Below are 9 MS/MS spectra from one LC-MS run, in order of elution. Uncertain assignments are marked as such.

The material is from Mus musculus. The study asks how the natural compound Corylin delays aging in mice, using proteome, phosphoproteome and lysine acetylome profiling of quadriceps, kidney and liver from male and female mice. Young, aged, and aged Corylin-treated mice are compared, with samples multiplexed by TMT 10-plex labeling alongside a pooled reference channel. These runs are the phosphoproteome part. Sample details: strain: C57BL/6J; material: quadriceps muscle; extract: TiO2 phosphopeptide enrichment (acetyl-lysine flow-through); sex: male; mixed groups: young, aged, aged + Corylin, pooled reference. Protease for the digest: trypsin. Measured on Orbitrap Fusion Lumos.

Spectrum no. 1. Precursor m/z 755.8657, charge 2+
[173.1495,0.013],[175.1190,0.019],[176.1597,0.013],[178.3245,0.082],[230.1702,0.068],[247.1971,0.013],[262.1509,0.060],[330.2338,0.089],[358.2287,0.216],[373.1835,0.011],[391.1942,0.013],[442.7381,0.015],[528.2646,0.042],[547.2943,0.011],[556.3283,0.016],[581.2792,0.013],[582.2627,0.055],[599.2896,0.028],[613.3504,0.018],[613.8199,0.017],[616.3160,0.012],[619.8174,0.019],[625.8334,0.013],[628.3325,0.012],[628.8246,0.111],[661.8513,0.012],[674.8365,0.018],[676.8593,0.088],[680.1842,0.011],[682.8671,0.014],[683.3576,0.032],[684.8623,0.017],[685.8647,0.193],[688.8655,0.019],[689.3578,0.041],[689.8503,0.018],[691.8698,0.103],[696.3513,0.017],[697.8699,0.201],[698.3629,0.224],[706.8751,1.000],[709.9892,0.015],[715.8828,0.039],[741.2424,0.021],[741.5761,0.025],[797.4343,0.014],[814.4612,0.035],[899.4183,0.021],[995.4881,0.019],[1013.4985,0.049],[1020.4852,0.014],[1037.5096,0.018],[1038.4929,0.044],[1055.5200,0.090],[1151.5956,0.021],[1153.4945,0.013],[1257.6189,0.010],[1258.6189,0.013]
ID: (+229.16)-QPTGPSS(+79.97)RESR
How sure: very strong
Molecular formula: C55[13C]4H101N19[15N]O24P
Identified fragments:
175.1190: y1
262.1509: y2
391.1942: y3
547.2943: y4
1153.4945: y10
358.2287: b1
556.3283: b3
613.3504: b4
797.4343: b6
373.1835: y3-H2O
616.3160: y5-H3PO4
1055.5200: y10-H3PO4
528.2646: y10-H3PO4++
1151.5956: b9-H3PO4
619.8174: b10-H3PO4++
330.2338: a1
706.8751: precursor-H3PO4++
230.1702: tag ion

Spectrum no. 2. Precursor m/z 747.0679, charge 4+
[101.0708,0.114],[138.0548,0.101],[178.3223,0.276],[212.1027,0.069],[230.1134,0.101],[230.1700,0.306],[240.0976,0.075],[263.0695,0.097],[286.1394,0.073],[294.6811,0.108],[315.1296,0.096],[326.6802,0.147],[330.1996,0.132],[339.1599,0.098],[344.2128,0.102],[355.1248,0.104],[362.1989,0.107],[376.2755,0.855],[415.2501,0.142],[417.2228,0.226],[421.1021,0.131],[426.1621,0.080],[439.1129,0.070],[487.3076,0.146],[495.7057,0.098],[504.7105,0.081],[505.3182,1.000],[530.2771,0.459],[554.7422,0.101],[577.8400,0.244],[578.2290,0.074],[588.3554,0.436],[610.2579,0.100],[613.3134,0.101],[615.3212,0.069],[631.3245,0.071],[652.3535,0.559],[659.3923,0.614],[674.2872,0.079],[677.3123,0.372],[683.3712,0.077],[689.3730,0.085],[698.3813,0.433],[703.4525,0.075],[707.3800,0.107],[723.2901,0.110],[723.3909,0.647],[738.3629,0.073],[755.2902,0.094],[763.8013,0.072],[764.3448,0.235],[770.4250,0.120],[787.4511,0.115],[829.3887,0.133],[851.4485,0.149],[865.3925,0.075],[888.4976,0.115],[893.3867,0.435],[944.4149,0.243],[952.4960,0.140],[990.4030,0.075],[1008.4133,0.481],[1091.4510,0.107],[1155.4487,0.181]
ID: not identified

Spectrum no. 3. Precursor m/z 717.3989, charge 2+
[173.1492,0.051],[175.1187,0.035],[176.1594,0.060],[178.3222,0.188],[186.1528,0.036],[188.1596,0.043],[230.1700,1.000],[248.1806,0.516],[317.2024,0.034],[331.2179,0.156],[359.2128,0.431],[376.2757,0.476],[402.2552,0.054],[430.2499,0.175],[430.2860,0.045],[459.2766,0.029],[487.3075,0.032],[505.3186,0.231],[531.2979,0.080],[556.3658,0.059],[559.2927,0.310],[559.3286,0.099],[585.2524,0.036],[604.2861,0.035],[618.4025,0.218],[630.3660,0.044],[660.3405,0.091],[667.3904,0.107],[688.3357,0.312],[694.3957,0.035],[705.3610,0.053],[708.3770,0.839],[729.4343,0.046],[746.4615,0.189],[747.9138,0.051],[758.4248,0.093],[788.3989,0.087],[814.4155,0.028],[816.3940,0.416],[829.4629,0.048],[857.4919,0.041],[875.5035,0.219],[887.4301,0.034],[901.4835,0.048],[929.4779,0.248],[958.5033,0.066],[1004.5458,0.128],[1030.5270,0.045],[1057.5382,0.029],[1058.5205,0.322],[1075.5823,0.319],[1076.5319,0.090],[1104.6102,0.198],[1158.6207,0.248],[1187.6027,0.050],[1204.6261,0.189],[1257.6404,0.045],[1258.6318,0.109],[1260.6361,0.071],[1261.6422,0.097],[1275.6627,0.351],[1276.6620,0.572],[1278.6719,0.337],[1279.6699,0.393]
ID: (+229.16)-EAEEQLQ(+0.98)K(+229.16)
How sure: very strong
Molecular formula: C56[13C]8H106N12[15N]2O22
Identified fragments:
376.2757: y1
505.3186: y2
618.4025: y3
746.4615: y4
875.5035: y5
1004.5458: y6
1075.5823: y7
359.2128: b1
430.2499: b2
559.2927: b3
688.3357: b4
816.3940: b5
929.4779: b6
1058.5205: b7
487.3075: y2-H2O
729.4343: y4-NH3
857.4919: y5-H2O
331.2179: a1
402.2552: a2
531.2979: a3
660.3405: a4
788.3989: a5
901.4835: a6
1030.5270: a7
230.1700: tag ion

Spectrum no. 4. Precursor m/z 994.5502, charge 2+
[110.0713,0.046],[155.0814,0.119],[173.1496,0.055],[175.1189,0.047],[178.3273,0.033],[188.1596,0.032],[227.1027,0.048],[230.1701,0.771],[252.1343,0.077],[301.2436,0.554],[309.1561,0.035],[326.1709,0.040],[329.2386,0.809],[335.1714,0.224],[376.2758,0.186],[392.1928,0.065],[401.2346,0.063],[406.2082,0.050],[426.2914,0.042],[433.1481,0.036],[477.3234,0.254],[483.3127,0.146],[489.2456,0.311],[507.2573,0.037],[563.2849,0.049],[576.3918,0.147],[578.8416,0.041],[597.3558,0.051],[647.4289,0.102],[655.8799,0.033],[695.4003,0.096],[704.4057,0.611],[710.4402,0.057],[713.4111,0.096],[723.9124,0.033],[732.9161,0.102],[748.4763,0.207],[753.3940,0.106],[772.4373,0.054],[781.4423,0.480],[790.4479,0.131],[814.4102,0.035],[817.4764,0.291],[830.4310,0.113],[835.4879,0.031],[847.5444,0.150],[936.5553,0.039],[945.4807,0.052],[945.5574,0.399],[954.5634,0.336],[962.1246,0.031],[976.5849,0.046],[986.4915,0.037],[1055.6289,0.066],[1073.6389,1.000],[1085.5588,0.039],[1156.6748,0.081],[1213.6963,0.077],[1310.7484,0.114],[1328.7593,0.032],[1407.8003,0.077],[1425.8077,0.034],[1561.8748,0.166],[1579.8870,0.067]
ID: (+229.16)-VPGPPGT(+79.97)PQ(+0.98)VTAVTK(+229.16)
How sure: strong
Molecular formula: C81[13C]8H149N18[15N]2O28P
Identified fragments:
376.2758: y1
477.3234: y2
576.3918: y3
647.4289: y4
748.4763: y5
847.5444: y6
976.5849: y7
1073.6389: y8
753.3940: y12++
830.4310: y14++
329.2386: b1
426.2914: b2
483.3127: b3
1055.6289: y8-H2O
1156.6748: y9-H3PO4
578.8416: y9-H3PO4++
1213.6963: y10-H3PO4
1310.7484: y11-H3PO4
655.8799: y11-H3PO4++
1407.8003: y12-H3PO4
704.4057: y12-H3PO4++
732.9161: y13-H3PO4++
1561.8748: y14-H3PO4
781.4423: y14-H3PO4++
817.4764: b7-H3PO4
301.2436: a1
945.5574: precursor-H3PO4++
155.0814: PG internal
227.1027: PQ(+0.98) internal
252.1343: PGP internal
309.1561: GPPG internal
326.1709: PQ(+0.98)V internal
406.2082: PGPPG internal
433.1481: PPGT(+79.97) internal
230.1701: tag ion

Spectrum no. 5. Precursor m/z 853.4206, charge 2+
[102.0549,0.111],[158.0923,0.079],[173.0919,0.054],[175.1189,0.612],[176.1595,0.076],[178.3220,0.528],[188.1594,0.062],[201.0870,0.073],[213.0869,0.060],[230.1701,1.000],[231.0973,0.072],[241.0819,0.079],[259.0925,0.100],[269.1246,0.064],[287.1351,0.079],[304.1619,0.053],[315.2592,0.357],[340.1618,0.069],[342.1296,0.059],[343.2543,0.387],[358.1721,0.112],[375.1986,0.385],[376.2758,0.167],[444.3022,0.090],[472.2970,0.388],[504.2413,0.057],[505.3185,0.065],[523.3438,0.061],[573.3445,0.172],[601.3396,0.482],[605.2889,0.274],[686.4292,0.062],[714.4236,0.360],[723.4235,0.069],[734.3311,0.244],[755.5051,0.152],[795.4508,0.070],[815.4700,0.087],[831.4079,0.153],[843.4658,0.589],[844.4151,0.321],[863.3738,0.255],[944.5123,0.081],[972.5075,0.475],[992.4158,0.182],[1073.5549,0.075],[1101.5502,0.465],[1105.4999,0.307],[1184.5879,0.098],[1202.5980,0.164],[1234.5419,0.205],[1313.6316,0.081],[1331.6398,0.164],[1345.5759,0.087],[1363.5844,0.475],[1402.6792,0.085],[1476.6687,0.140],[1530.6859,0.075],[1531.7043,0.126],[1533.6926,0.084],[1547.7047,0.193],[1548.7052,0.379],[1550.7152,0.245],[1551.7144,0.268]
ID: (+229.16)-IEELEEETEAER
How sure: moderate
Identified fragments:
175.1189: y1
304.1619: y2
375.1986: y3
504.2413: y4
605.2889: y5
734.3311: y6
863.3738: y7
992.4158: y8
1105.4999: y9
1234.5419: y10
1363.5844: y11
343.2543: b1
472.2970: b2
601.3396: b3
714.4236: b4
843.4658: b5
972.5075: b6
1101.5502: b7
1202.5980: b8
1331.6398: b9
1402.6792: b10
158.0923: y1-NH3
287.1351: y2-NH3
358.1721: y3-NH3
1345.5759: y11-H2O
1184.5879: b8-H2O
1313.6316: b9-H2O
315.2592: a1
444.3022: a2
573.3445: a3
686.4292: a4
815.4700: a5
944.5123: a6
1073.5549: a7
844.4151: precursor-H2O++
173.0919: EA-CO internal
201.0870: EA internal
213.0869: ET-H2O internal
231.0973: ET internal
241.0819: EE-H2O internal
259.0925: EE internal
102.0549: Imm-E
230.1701: tag ion

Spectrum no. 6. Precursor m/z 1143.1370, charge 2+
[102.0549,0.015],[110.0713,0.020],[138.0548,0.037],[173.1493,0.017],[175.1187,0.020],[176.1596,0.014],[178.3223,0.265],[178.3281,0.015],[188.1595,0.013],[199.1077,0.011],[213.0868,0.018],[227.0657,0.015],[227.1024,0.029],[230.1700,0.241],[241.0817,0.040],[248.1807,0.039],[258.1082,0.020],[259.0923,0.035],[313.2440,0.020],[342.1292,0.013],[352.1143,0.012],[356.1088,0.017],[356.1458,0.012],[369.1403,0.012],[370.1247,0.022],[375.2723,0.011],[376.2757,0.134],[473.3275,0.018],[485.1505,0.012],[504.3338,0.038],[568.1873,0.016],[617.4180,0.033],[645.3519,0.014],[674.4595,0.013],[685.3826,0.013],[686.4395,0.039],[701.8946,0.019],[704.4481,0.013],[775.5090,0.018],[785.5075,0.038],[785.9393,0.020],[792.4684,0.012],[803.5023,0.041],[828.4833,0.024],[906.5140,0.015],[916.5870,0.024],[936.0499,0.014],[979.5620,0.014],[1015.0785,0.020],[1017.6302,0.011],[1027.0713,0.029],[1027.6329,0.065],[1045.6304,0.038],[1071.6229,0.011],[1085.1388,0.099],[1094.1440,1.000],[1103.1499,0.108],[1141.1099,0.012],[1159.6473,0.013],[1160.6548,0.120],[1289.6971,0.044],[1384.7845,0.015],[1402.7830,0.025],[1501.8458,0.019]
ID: (+229.16)-S(+79.97)K(+229.16)QLEDELVSLQK(+229.16) at M+1
How sure: weak
Next best: (+229.16)-S(+79.97)K(+229.16)Q(+0.98)LEDELVSLQK(+229.16) (very weak)
Identified fragments for the first candidate:
376.2757: y1
504.3338: y2
617.4180: y3
704.4481: y4
803.5023: y5
916.5870: y6
1045.6304: y7
1160.6548: y8
1289.6971: y9
645.3519: y9++
1402.7830: y10
701.8946: y10++
686.4395: y4-H2O
785.5075: y5-H2O
1027.6329: y7-H2O
1384.7845: y10-H2O
936.0499: y12-NH3++
102.0549: Imm-E

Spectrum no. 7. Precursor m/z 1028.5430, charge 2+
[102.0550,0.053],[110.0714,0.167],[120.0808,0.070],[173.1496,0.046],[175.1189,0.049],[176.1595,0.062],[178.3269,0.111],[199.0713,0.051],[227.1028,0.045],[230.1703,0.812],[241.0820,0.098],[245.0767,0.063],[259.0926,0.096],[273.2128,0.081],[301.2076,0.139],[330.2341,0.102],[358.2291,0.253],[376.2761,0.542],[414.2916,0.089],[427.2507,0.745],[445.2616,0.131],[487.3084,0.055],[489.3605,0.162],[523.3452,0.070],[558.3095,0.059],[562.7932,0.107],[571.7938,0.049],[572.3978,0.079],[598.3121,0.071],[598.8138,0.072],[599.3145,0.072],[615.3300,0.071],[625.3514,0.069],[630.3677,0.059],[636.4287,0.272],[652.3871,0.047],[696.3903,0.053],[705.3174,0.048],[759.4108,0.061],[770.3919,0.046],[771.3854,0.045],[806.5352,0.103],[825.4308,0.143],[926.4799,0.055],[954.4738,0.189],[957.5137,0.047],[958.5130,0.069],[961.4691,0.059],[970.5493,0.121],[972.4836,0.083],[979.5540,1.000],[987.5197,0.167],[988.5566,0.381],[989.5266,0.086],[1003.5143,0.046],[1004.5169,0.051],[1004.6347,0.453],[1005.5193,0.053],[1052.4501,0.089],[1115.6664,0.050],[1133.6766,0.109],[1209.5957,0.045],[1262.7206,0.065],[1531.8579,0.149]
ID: (+229.16)-QS(+79.97)PTAEEPTGIFLK(+229.16)
How sure: strong
Next best: (+229.16)-QSPT(+79.97)AEEPTGIFLK(+229.16) (very weak)
Molecular formula: C84[13C]8H149N18[15N]2O30P
Identified fragments for the first candidate:
376.2761: y1
489.3605: y2
636.4287: y3
806.5352: y5
1004.6347: y7
1133.6766: y8
1262.7206: y9
1531.8579: y12
358.2291: b1
1052.4501: b7
1115.6664: y8-H2O
427.2507: b2-H3PO4
625.3514: b4-H3PO4
705.3174: b4-H2O
696.3903: b5-H3PO4
825.4308: b6-H3PO4
954.4738: b7-H3PO4
1209.5957: b10-H3PO4
330.2341: a1
979.5540: precursor-H3PO4++
227.1028: EP internal
241.0820: EE-H2O internal
259.0926: EE internal
102.0550: Imm-E
120.0808: Imm-F
230.1703: tag ion

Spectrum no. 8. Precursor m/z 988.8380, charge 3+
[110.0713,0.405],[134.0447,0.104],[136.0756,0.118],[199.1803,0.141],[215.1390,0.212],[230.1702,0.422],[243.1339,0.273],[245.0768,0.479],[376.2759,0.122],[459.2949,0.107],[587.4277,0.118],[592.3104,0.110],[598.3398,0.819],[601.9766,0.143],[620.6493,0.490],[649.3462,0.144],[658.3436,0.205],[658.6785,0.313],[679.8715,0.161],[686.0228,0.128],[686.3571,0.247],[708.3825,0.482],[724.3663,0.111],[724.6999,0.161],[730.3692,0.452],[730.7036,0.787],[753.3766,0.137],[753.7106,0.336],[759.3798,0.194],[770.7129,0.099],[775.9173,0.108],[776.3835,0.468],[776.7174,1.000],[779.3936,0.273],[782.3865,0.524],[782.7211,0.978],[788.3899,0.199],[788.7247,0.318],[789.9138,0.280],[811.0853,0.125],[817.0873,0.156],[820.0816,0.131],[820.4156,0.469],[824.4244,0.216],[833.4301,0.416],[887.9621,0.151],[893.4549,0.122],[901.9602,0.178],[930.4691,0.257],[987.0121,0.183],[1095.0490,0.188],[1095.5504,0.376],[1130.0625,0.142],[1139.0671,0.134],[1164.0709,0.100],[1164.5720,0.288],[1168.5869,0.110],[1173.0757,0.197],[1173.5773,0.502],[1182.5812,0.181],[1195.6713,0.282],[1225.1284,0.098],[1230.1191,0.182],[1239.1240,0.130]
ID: (+229.16)-K(+229.16)TASAYDYGYSHGLTDSSLLLED
How sure: very strong
Molecular formula: C126[13C]8H204N28[15N]2O45
Identified fragments:
134.0447: y1
587.4277: b1
459.2949: b5++
1195.6713: b7
598.3398: b7++
679.8715: b8++
708.3825: b9++
789.9138: b10++
833.4301: b11++
901.9602: b12++
930.4691: b13++
987.0121: b14++
1095.0490: b16++
245.0768: y2-H2O
824.4244: b11-H2O++
1130.0625: b17-NH3++
1173.0757: b18-H2O++
1173.5773: b18-NH3++
1230.1191: b19-NH3++
110.0713: Imm-H
136.0756: Imm-Y
230.1702: tag ion
1095.5504: b16++ iso1

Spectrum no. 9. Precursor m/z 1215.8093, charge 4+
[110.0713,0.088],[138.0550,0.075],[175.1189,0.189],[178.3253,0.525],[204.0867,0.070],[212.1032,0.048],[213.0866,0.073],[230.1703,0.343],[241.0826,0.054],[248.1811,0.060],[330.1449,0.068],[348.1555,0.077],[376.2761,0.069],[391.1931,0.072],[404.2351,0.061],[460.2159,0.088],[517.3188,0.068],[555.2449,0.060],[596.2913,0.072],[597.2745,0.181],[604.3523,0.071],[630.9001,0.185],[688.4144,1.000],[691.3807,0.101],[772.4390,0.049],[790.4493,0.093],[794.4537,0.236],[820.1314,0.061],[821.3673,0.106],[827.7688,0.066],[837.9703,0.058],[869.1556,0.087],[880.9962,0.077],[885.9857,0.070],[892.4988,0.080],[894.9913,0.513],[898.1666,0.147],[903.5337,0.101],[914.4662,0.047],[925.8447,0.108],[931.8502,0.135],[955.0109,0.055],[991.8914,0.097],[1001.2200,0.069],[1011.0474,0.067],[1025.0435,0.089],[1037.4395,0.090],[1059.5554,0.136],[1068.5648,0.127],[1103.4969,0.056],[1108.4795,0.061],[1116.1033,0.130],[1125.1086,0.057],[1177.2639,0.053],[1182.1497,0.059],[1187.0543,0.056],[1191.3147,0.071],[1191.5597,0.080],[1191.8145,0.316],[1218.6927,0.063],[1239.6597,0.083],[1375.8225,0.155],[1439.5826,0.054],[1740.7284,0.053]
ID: (+229.16)-SSISSVLK(+229.16)DPDSNPYSLLDNTES(+79.97)DQTADTDASESHHSTNR at M+1
How sure: very weak
Next best: (+229.16)-SSISSVLK(+229.16)DPDSNPYSLLDNT(+79.97)ESDQTADTDASESHHSTNR at M+1 (very weak); (+229.16)-SSISSVLK(+229.16)DPDSNPYSLLDNTESDQT(+79.97)ADTDASESHHSTNR at M+1 (very weak); (+229.16)-SSISSVLK(+229.16)DPDSNPYS(+79.97)LLDNTESDQTADTDASESHHSTNR at M+1 (very weak)
Identified fragments for the first candidate:
175.1189: y1
404.2351: b2
517.3188: b3
604.3523: b4
691.3807: b5
790.4493: b6
903.5337: b7
630.9001: b8++
1375.8225: b9
688.4144: b9++
794.4537: b11++
837.9703: b12++
894.9913: b13++
1025.0435: b15++
1068.5648: b16++
1125.1086: b17++
460.2159: y4-NH3
596.2913: y5-H2O
597.2745: y5-NH3
821.3673: y7-NH3
1037.4395: y9-NH3
1108.4795: y10-NH3
1439.5826: y13-NH3
772.4390: b6-H2O
885.9857: b13-H2O++
1059.5554: b16-H2O++
1116.1033: b17-H2O++
212.1032: NP internal
213.0866: DP internal
330.1449: PYS-H2O internal
348.1555: PYS internal
110.0713: Imm-H
230.1703: tag ion